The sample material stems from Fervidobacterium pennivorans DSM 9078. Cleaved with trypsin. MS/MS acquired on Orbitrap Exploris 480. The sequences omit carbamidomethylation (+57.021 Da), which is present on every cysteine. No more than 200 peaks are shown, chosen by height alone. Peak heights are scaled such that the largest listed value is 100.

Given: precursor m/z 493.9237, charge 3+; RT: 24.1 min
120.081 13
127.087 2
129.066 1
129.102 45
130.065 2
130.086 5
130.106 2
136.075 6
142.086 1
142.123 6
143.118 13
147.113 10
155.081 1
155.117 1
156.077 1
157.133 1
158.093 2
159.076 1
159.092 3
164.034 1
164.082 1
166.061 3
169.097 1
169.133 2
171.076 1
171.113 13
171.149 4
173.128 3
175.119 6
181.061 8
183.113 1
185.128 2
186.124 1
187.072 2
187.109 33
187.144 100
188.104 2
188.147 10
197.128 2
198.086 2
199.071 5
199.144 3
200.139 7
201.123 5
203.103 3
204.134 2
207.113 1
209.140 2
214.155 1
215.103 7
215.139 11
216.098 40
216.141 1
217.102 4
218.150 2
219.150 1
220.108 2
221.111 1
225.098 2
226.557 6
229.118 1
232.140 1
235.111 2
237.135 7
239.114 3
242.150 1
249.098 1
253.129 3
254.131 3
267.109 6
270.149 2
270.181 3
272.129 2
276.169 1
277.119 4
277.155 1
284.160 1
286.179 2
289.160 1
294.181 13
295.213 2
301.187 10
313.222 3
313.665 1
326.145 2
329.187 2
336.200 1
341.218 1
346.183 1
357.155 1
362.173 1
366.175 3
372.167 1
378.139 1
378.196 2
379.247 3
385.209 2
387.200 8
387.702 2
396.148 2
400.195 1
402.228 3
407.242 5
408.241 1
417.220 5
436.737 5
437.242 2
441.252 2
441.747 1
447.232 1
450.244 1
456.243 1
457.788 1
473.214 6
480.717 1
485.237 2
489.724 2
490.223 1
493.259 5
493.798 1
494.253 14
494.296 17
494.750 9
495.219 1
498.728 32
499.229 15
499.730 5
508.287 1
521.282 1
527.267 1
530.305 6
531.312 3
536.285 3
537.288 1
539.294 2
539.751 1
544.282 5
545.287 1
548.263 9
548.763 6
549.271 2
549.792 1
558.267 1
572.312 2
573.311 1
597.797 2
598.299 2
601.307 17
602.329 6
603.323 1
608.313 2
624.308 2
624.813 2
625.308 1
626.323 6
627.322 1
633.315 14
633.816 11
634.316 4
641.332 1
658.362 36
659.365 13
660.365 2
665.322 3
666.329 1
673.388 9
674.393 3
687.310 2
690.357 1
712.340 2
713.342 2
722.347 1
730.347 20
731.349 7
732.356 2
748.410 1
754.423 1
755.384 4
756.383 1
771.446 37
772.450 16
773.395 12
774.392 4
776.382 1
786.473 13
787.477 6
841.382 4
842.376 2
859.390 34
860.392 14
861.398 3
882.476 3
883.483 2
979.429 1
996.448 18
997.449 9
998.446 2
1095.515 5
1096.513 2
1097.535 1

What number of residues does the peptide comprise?
Length: 14 residues.

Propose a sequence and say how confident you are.
TIAVVHEEGPTNGR
How sure: 0.99
Other contenders: none in contention

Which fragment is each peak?
187.144 (a2) | 859.390 (y8) | 498.728 (y9++) | 730.347 (y7) | 996.448 (y9) | 601.307 (y6) | 499.229 (y9++ iso1) | 633.315 (y12++) | 860.392 (y8 iso1) | 215.139 (b2) | 633.816 (y12++ iso1) | 188.147 (a2 iso1) | 997.449 (y9 iso1) | 548.263 (y10++) | 731.349 (y7 iso1) | 175.119 (y1) | 548.763 (y10++ iso1) | 499.730 (y9++ iso2) | 407.242 (internal AVVH) | 544.282 (y5) | 1095.515 (y10) | 841.382 (y8-H2O) | 634.316 (y12++ iso2) | 861.398 (y8 iso2) | 366.175 (internal VHE) | 270.181 (internal AVV) | 1096.513 (y10 iso1) | 197.128 (b2-H2O) | 998.446 (y9 iso2) | 597.797 (y11++) | 489.724 (y9-H2O++) | 286.179 (b3) | 712.340 (y7-H2O) | 624.308 (y12-H2O++) | 158.093 (y1-NH3) | 624.813 (y12-H2O++ iso1) | 713.342 (y7-H2O iso1) | 598.299 (y11++ iso1) | 732.356 (y7 iso2) | 336.200 (internal VVH) | 346.183 (y3) | 545.287 (y5 iso1) | 216.141 (b2 iso1) | 408.241 (internal AVVH iso1) | 490.223 (y9-H2O++ iso1) | 447.232 (y4) | 979.429 (y9-NH3) | 495.219 (internal VHEE) | 539.751 (y10-NH3++) | 232.140 (y2)
Likely also present: AKLAAELAAK, charge 2, m/z 493.31; its peaks: 147.113 (y1) | 200.139 (b2) | 218.150 (y2) | 313.222 (b3) | 531.312 (y5) | 673.388 (y7) | 786.473 (y8)